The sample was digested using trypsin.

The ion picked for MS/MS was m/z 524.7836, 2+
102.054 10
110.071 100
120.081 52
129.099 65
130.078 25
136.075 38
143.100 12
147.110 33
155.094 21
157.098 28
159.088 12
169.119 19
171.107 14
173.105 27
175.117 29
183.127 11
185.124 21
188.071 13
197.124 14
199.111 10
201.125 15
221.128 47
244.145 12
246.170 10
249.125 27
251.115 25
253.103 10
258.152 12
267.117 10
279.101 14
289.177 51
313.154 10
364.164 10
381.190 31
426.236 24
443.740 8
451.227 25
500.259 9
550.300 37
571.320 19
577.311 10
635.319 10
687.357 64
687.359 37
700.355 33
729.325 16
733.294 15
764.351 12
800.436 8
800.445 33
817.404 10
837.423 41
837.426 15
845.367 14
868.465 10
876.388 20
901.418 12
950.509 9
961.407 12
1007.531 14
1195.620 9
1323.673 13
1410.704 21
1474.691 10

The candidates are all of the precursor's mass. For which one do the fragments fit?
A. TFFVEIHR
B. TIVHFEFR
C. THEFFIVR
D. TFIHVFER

Result: D, TFIHVFER.

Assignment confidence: 98%
Fragment matches: 110.071 imm. H, 687.357 y5, 120.081 imm. F, 221.128 a2, 550.300 y4, 800.445 y6, 175.117 y1, 249.125 b2, 451.227 y3, 102.054 imm. E